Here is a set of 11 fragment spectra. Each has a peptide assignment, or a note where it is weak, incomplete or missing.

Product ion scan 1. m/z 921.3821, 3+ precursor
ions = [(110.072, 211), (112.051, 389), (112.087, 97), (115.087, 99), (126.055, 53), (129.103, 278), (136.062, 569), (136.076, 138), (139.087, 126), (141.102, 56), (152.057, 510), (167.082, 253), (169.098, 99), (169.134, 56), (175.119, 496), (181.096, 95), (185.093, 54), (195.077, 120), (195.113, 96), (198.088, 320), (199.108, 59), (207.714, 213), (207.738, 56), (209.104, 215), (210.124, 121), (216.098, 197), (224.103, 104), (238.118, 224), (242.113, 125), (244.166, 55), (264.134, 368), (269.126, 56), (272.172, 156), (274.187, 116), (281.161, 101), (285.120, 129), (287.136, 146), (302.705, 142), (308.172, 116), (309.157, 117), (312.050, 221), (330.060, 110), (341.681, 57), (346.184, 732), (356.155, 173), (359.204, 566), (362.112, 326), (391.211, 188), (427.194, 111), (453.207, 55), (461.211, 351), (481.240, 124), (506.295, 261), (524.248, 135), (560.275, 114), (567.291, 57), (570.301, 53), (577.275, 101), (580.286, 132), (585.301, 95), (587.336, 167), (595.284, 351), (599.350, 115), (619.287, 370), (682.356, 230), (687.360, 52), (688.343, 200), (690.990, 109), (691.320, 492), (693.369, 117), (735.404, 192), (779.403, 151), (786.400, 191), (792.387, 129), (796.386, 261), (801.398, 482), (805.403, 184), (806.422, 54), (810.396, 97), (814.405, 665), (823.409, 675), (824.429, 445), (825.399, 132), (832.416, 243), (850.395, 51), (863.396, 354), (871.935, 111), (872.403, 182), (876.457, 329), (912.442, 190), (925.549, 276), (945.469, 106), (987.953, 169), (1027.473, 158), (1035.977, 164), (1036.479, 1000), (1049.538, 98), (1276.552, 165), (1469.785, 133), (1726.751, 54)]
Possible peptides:
1) SVEHDYYDDGQSEPPS(+79.97)PPPPEPSR (confidence 85%)
PTMs: phosphorylation on S16
Explained intensity: 15%
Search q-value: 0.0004
Residues whose order the peaks leave open: S1-H4, D5-E13, P14-S16, P20-E21, P22-S23
Assignments: 110.072 imm H; 112.087 imm R-NH3; 136.076 imm Y; 169.098 b2-H2O; 175.119 y1; 341.681 y6++; 359.204 y3; 453.207 b4; 567.291 y5-H2O; 570.301 y11-H3PO4++; 585.301 y5; 619.287 y11++; 682.356 y6; 779.403 y7; 876.457 y8; 945.469 y9-H3PO4

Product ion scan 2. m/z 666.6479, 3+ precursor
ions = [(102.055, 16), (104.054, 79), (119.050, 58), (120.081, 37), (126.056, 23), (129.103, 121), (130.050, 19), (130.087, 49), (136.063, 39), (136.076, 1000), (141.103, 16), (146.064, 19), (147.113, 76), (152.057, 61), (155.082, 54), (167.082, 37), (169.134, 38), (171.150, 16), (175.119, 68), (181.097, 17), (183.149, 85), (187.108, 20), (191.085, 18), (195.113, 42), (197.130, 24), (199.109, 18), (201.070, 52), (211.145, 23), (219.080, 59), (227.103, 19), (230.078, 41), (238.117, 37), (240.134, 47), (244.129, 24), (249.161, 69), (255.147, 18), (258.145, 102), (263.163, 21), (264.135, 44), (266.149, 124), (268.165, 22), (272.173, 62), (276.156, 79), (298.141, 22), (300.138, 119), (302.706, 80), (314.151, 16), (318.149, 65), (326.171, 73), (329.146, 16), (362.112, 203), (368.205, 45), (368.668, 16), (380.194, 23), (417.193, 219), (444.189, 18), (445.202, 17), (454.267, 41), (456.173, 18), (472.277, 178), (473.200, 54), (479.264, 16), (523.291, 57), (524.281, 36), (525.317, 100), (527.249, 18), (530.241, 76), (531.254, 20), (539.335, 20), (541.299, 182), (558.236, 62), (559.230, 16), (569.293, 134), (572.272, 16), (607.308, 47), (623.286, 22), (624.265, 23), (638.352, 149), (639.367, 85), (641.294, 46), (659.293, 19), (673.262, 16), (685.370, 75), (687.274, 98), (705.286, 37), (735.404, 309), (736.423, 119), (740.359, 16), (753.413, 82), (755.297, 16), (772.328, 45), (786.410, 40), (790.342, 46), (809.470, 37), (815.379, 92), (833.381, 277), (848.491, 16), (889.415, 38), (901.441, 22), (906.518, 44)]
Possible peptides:
1) MSVVNDSGVYLPPS(+79.97)PVEK (confidence 99%)
PTMs: phosphorylation on S14
Explained intensity: 63%
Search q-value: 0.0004
Residues whose order the peaks leave open: M1-S2, V4-G8, Y10-L11, P13-S14, P15-V16
Assignments: 102.055 imm E; 104.054 imm M; 129.103 y1-H2O; 130.087 y1-NH3; 136.076 imm Y; 147.113 y1; 169.134 internal-PV-CO; 183.149 internal-LP-CO; 187.108 internal-SV; 191.085 a2; 195.113 internal-PP; 197.130 internal-PV; 201.070 b2-H2O; 211.145 internal-LP; 219.080 b2; 230.078 internal-ND; 244.129 internal-SGV; 258.145 y2-H2O; 276.156 y2; 300.138 b3-H2O; 318.149 b3; 326.171 internal-PVE; 329.146 internal-VND; 362.112 internal-PPS(+79.97); 368.205 y7-H3PO4++; 368.668 y6++; 417.193 y7++; 454.267 y4-H2O; 472.277 y4; 541.299 y5-H3PO4; 558.236 internal-PPS(+79.97)PV; 638.352 y6-H3PO4; 687.274 internal-PPS(+79.97)PVE; 735.404 y7-H3PO4; 772.328 b8-H2O; 790.342 b8; 815.379 y7-H2O; 833.381 y7; 848.491 y8-H3PO4; 889.415 b9

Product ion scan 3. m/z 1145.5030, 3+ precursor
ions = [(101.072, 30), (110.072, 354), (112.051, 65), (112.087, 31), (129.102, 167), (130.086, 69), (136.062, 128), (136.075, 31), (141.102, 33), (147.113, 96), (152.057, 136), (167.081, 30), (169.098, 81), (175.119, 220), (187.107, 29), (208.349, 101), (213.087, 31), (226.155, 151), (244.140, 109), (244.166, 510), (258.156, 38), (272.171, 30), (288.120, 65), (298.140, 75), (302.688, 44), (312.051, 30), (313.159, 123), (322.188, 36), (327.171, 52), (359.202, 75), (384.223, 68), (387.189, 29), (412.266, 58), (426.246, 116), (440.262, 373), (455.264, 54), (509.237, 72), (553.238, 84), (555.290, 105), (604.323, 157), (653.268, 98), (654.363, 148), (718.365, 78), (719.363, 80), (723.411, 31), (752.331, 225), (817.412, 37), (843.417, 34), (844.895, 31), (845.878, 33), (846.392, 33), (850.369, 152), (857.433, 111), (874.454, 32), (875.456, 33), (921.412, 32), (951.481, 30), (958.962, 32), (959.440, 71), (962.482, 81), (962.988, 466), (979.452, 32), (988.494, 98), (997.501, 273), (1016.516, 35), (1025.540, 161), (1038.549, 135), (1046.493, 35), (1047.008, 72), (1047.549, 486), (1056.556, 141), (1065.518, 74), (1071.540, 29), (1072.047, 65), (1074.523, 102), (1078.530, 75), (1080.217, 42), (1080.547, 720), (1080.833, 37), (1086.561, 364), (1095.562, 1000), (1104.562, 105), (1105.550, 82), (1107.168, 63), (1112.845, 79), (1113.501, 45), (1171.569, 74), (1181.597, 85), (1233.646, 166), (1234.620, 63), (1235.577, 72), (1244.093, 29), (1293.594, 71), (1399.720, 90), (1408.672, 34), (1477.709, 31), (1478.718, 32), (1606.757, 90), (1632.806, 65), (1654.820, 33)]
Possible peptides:
1) RSS(+79.97)LEVPEEAGSAISHPADGNSNGAAPAEAGT(+79.97)PK (confidence 75%)
2) RS(+79.97)SLEVPEEAGSAISHPADGNSNGAAPAEAGT(+79.97)PK (confidence 10%)
Localization is not certain.
Assignments under the best match: 110.072 imm H; 112.087 imm R-NH3; 129.102 y1-H2O; 130.086 y1-NH3; 147.113 y1; 226.155 y2-H2O; 244.140 b2; 244.166 y2; 298.140 internal-PAE; 313.159 b3-H3PO4; 384.223 y4-H3PO4; 426.246 b4-H3PO4; 455.264 y5-H3PO4; 553.238 y5; 555.290 b5-H3PO4; 653.268 b5; 654.363 b6-H3PO4; 752.331 b6; 850.369 y8; 921.412 y9; 951.481 y11-H3PO4; 1065.518 y12-H3PO4; 1080.547 b10-H3PO4; 1112.845 p-H3PO4+++; 1244.093 b26-H3PO4++; 1606.757 y18-H3PO4; 1632.806 b16-H3PO4

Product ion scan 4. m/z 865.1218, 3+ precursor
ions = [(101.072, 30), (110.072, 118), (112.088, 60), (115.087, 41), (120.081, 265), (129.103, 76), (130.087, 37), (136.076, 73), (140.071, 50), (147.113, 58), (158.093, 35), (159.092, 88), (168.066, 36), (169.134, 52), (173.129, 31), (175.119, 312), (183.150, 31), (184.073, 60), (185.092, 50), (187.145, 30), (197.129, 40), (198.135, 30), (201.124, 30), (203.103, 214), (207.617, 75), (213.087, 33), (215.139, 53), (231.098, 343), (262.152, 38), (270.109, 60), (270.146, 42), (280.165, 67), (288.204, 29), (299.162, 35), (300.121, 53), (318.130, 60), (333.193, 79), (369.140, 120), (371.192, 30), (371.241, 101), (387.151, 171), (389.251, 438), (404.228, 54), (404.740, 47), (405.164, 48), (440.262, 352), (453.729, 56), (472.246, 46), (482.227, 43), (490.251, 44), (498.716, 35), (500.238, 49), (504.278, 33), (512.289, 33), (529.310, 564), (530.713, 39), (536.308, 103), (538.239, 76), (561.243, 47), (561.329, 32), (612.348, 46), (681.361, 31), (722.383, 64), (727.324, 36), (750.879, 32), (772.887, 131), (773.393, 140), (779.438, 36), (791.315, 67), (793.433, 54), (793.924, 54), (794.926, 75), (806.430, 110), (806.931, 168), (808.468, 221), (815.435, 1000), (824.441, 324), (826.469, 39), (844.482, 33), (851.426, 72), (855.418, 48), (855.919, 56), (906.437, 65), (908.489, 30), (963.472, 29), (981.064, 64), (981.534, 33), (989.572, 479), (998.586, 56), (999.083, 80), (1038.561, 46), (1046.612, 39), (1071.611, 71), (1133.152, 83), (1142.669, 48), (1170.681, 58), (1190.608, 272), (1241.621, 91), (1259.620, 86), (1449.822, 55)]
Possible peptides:
1) TESSLPGHLRPSVINVPVT(+79.97)PGISR (confidence 90%)
PTMs: phosphorylation on T19
Explained intensity: 37%
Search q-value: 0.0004
Residues whose order the peaks leave open: T1-E2, P6-V13, I14-N15, P17-T19, P20-I22
Assignments: 110.072 imm H; 112.088 imm R-NH3; 158.093 y1-NH3; 175.119 y1; 203.103 a2; 213.087 b2-H2O; 231.098 b2; 262.152 y2; 300.121 b3-H2O; 318.130 b3; 387.151 b4-H2O; 404.740 y8-H3PO4++; 405.164 b4; 440.262 internal-RPSV; 453.729 y8++; 500.238 b5-H2O; 512.289 y5-NH3; 529.310 y5; 561.329 internal-PGHLR; 612.348 y6-H3PO4; 681.361 b13++; 794.926 b15++; 808.468 y8-H3PO4; 906.437 y8; 989.572 y19-H3PO4++; 1038.561 y19++; 1133.152 y22-H3PO4++

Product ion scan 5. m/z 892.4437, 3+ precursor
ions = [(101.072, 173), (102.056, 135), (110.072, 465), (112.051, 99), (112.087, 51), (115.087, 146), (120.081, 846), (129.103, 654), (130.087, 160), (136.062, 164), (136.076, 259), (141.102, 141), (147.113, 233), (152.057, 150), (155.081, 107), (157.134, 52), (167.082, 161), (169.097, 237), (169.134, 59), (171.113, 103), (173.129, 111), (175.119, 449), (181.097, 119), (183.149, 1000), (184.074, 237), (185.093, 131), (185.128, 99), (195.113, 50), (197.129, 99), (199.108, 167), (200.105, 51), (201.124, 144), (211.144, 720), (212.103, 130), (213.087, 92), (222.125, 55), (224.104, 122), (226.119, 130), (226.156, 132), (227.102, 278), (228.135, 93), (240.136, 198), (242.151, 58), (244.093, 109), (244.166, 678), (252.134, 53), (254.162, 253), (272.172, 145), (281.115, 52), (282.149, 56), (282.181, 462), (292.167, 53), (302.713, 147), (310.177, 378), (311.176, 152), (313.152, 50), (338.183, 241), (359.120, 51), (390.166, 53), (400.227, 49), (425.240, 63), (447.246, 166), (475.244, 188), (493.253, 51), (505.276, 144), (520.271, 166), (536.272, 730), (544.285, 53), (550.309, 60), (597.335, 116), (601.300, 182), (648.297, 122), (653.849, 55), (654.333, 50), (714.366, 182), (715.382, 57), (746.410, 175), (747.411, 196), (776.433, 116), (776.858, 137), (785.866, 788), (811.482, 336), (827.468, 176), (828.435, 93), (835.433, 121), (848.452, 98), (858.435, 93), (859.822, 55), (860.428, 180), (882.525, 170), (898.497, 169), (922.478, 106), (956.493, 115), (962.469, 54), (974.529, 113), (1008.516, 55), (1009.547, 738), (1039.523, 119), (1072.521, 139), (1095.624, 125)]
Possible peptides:
1) SLHHPAAIET(+79.97)VTSPGAQALINQDPK (confidence 40%)
2) SLHHPAAIETVTS(+79.97)PGAQALINQDPK (confidence 25%)
3) SLHHPAAIETVT(+79.97)SPGAQALINQDPK (confidence 20%)
Localization is not certain.
Assignments under the best match: 101.072 imm Q; 102.056 imm E; 110.072 imm H; 129.103 y1-H2O; 130.087 y1-NH3; 147.113 y1; 173.129 a2; 201.124 b2; 226.119 internal-PGA; 226.156 y2-H2O; 240.136 internal-PAA; 244.166 y2; 313.152 internal-SPGA; 338.183 b3; 447.246 a4; 475.244 b4; 505.276 y9-NH3++; 520.271 b10-H3PO4++; 601.300 y5; 714.366 b7; 827.468 b8; 860.428 y16++; 898.497 y8; 956.493 b9; 1009.547 y9-NH3; 1039.523 b10-H3PO4

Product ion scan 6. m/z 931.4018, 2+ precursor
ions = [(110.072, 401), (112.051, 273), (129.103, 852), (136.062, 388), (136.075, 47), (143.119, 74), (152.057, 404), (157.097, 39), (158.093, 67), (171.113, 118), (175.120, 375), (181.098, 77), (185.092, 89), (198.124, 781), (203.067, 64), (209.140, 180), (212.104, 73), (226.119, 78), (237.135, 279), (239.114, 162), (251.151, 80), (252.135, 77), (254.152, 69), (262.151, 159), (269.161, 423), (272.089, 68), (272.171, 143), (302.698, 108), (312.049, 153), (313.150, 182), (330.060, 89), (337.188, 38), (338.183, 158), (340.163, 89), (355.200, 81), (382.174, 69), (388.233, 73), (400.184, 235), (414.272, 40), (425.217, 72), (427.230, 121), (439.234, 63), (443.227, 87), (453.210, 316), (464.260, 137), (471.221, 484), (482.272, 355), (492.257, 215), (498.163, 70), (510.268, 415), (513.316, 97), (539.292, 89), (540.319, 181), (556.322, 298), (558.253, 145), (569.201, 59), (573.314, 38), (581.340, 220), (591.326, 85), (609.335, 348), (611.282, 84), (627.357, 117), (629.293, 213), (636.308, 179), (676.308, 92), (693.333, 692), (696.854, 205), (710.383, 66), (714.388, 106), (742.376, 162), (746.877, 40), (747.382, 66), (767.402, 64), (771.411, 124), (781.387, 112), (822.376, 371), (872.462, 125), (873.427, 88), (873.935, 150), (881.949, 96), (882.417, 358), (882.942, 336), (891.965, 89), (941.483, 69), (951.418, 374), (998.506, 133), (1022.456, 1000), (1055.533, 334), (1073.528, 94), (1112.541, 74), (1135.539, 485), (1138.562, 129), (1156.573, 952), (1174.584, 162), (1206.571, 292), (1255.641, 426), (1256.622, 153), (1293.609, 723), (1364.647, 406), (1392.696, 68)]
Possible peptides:
1) SDS(+79.97)KASAIAEEGPNYSR (confidence 95%)
PTMs: phosphorylation on S3
Explained intensity: 36%
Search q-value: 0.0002
Residues whose order the peaks leave open: S1-D2, P13-N14
Assignments: 136.075 imm Y; 158.093 y1-NH3; 175.120 y1; 203.067 b2; 262.151 y2; 272.089 b3-H3PO4; 400.184 b4-H3PO4; 425.217 y3; 471.221 b5-H3PO4; 498.163 b4; 558.253 b6-H3PO4; 569.201 b5; 629.293 b7-H3PO4; 636.308 y5; 676.308 y6-NH3; 693.333 y6; 742.376 b8-H3PO4; 746.877 y14++; 747.382 y14++ isotope; 781.387 y15-H3PO4++; 822.376 y7; 882.417 p-H3PO4++; 951.418 y8; 1022.456 y9; 1135.539 y10; 1206.571 y11; 1293.609 y12; 1364.647 y13

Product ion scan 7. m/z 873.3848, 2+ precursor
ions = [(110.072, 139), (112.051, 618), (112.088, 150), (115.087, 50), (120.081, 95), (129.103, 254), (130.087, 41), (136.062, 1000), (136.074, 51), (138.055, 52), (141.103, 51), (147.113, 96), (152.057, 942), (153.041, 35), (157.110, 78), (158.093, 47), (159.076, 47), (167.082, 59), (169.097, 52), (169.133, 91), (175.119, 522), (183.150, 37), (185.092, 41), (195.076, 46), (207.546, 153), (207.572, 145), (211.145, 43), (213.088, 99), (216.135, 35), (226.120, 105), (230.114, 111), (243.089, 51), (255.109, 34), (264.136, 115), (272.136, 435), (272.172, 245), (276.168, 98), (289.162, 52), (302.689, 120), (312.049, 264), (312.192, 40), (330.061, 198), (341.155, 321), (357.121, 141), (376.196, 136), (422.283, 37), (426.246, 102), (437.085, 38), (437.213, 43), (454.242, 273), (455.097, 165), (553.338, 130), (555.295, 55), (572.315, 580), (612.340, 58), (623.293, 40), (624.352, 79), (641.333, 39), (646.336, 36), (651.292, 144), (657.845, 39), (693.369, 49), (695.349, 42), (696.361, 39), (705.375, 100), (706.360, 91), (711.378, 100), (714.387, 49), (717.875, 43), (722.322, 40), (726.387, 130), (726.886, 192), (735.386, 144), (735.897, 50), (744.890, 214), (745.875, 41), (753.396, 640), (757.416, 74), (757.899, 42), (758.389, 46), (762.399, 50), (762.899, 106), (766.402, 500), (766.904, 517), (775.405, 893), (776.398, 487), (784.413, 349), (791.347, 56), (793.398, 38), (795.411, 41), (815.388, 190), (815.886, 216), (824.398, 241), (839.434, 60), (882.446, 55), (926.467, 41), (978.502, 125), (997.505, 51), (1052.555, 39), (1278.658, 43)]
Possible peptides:
1) RDS(+79.97)IVASPTS(+79.97)PVSNR (confidence 90%)
2) RDS(+79.97)IVASPT(+79.97)SPVSNR (confidence 5%)
Localization is not certain.
PTMs: phosphorylation on S3 and phosphorylation on S10
Explained intensity: 23%
Residues whose order the peaks leave open: R1-D2, S3-V5, S7-S10, P11-V12
Assignments under the best match: 112.088 imm R-NH3; 157.110 y1-H2O; 158.093 y1-NH3; 175.119 y1; 255.109 b2-NH3; 272.136 b2; 289.162 y2; 341.155 b3-H3PO4; 376.196 y3; 454.242 b4-H3PO4; 555.295 y5-NH3; 572.315 y5; 623.293 a5; 624.352 b6-H3PO4; 641.333 y6-H3PO4; 651.292 b5; 711.378 b7-H3PO4; 722.322 b6; 791.347 b7-H2O; 824.398 p-H3PO4++; 839.434 y8-H3PO4; 926.467 y9-H3PO4; 997.505 y10-H3PO4

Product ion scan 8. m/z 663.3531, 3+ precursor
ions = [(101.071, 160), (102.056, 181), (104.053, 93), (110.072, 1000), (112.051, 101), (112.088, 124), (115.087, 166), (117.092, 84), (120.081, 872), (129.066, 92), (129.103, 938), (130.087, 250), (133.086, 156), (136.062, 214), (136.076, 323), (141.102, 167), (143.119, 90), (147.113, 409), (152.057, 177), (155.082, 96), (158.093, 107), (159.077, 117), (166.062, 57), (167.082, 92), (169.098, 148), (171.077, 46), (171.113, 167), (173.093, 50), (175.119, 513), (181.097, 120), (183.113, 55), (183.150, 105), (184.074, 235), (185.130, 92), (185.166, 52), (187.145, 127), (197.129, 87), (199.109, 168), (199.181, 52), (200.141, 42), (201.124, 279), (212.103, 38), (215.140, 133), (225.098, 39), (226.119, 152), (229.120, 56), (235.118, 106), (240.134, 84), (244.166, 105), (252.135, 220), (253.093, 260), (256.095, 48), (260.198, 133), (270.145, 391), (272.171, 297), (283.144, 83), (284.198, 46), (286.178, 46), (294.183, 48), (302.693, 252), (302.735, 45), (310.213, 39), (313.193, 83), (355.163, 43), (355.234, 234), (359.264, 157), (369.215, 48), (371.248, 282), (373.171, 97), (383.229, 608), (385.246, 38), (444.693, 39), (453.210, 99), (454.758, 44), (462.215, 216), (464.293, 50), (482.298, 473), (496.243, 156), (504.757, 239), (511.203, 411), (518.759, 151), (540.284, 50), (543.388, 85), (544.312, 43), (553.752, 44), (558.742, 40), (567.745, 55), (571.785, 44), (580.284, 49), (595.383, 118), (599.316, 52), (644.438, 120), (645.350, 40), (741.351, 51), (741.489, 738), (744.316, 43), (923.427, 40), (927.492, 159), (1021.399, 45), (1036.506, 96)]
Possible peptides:
1) HDS(+79.97)KTLGSDLIPTAIVIK (confidence 70%)
2) HDSKT(+79.97)LGSDLIPTAIVIK (confidence 25%)
Localization is not certain.
Assignments under the best match: 110.072 imm H; 129.103 y1-H2O; 130.087 y1-NH3; 147.113 y1; 225.098 a2; 252.135 internal-PTA-H2O; 253.093 b2; 260.198 y2; 270.145 internal-PTA; 284.198 internal-AIV; 286.178 internal-TAI; 359.264 y3; 371.248 y7++; 373.171 internal-LGSD; 383.229 internal-IPTA; 385.246 internal-TAIV; 462.215 b9-H3PO4++; 482.298 internal-PTAIV; 511.203 b9++; 518.759 b10-H3PO4++; 543.388 y5; 558.742 b10-H2O++; 567.745 b10++; 595.383 internal-PTAIVI; 644.438 y6; 741.489 y7; 744.316 b6-H2O; 923.427 b9-H3PO4; 1021.399 b9; 1036.506 b10-H3PO4

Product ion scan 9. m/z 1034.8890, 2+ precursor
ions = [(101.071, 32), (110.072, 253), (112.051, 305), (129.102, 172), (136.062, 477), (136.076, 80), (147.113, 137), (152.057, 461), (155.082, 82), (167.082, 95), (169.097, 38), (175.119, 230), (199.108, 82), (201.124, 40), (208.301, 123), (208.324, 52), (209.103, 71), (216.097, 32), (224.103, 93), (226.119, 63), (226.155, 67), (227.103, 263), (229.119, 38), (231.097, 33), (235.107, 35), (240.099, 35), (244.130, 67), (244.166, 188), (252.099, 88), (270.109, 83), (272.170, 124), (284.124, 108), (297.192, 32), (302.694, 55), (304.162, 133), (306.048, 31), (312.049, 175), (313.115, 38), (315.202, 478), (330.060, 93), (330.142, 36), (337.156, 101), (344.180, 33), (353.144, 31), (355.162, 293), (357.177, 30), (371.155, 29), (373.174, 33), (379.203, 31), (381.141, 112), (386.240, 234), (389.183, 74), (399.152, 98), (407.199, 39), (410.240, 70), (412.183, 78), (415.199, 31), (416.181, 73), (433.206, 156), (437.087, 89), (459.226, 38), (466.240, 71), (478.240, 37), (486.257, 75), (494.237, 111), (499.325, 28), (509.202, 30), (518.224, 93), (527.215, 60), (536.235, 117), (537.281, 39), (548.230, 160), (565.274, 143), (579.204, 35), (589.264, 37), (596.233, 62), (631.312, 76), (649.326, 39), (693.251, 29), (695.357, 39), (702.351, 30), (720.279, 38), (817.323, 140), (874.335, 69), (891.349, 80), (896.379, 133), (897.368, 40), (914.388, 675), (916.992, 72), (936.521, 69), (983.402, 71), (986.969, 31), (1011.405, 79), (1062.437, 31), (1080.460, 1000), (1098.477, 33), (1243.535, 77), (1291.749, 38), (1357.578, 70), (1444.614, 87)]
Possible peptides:
1) DGPEQSNYPS(+79.97)PPGDDEER (confidence 99%)
PTMs: phosphorylation on S10
Explained intensity: 39%
Residues whose order the peaks leave open: D1-P3, S6-Y8, P9-S10, G13-D14
Assignments: 101.071 imm Q; 136.076 imm Y; 175.119 y1; 252.099 b3-H2O; 270.109 b3; 284.124 internal-GPE; 304.162 y2; 330.142 internal-QSN; 355.162 internal-PEQ; 371.155 a4; 381.141 b4-H2O; 399.152 b4; 412.183 internal-GPEQ; 415.199 y3-H2O; 416.181 y3-NH3; 433.206 y3; 509.202 b5-H2O; 527.215 b5; 548.230 y4; 596.233 b6-H2O; 720.279 y6; 891.349 b8; 896.379 y8-H2O; 897.368 y8-NH3; 914.388 y8; 983.402 y9-H3PO4; 1080.460 y10-H3PO4; 1243.535 y11-H3PO4; 1357.578 y12-H3PO4; 1444.614 y13-H3PO4

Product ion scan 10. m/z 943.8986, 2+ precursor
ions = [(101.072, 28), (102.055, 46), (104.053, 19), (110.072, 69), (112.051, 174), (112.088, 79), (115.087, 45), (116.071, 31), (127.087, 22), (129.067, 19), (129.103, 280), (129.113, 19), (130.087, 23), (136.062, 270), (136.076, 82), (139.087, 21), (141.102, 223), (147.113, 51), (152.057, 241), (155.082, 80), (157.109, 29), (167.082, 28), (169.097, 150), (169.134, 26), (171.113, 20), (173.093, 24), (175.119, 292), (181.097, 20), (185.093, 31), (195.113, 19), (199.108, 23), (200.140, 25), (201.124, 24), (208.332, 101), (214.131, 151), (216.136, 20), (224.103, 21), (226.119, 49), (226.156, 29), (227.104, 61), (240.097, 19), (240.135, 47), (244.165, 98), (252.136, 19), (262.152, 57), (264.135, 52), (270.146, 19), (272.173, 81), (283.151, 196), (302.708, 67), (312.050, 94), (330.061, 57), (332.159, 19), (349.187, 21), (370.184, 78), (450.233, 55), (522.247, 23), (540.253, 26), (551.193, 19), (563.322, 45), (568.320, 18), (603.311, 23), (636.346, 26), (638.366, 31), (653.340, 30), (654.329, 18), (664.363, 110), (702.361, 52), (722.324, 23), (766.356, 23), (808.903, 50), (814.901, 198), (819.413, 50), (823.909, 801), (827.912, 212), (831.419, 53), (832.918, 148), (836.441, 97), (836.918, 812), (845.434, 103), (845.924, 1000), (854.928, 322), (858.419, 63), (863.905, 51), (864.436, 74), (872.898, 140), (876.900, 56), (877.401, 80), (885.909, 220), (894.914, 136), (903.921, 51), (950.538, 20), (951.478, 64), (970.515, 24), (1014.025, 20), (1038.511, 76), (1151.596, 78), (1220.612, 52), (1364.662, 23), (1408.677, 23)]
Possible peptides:
1) RGS(+79.97)STS(+79.97)LSSAETLTSSR (confidence 65%)
2) RGS(+79.97)ST(+79.97)SLSSAETLTSSR (confidence 15%)
3) RGSS(+79.97)TS(+79.97)LSSAETLTSSR (confidence 10%)
Localization is not certain.
Assignments under the best match: 102.055 imm E; 112.088 imm R-NH3; 129.113 a1; 157.109 y1-H2O; 175.119 y1; 214.131 b2; 262.152 y2; 283.151 b3-H3PO4; 332.159 y3-NH3; 349.187 y3; 370.184 b4-H3PO4; 450.233 y4; 563.322 y5; 664.363 y6; 894.914 p-H3PO4++; 951.478 y9; 1038.511 y10; 1151.596 y11; 1220.612 y12-H3PO4

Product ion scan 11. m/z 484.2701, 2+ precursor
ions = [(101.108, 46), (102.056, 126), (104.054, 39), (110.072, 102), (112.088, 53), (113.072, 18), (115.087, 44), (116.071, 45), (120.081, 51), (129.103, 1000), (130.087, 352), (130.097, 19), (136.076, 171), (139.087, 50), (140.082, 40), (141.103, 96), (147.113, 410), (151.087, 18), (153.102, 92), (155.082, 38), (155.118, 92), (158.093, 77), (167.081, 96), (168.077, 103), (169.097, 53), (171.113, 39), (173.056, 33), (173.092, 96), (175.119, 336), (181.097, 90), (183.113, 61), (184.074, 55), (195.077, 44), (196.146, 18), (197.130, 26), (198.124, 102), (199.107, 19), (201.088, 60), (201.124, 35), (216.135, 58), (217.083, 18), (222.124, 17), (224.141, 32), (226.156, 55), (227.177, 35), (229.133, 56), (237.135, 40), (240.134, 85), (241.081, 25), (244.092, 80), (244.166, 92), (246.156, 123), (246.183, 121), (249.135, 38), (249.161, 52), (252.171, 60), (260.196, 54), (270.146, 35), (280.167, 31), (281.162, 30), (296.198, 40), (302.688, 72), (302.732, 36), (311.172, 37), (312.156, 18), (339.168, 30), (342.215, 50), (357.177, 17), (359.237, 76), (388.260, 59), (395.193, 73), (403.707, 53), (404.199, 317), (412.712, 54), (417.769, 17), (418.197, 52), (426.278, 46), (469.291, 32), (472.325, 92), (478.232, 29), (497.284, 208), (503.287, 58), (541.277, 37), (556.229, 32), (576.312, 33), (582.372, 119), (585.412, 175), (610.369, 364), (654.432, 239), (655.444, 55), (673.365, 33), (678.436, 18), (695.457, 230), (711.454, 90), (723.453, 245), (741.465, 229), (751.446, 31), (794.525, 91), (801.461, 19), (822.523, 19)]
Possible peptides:
1) KSS(+79.97)LLLAR (confidence 99%)
PTMs: phosphorylation on S3
Explained intensity: 19%
Residues whose order the peaks leave open: K1-S2
Assignments: 101.108 a1; 112.088 imm R-NH3; 158.093 y1-NH3; 175.119 y1; 198.124 b2-H2O; 199.107 b2-NH3; 216.135 b2; 229.133 y2-NH3; 246.156 y2; 342.215 y3-NH3; 359.237 y3; 472.325 y4; 585.412 y5; 654.432 y6-H3PO4; 741.465 y7-H3PO4

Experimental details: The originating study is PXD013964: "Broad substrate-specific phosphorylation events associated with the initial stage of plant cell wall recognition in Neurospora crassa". Organism: Neurospora crassa. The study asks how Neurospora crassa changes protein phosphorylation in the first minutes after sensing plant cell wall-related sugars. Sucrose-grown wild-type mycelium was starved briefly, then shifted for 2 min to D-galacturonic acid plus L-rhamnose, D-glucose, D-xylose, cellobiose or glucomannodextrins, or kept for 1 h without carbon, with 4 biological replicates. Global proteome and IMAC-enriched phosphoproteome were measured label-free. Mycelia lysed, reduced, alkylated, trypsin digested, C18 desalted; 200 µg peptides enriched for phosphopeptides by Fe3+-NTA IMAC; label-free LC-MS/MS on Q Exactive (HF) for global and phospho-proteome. Enzymatic digestion was performed using trypsin.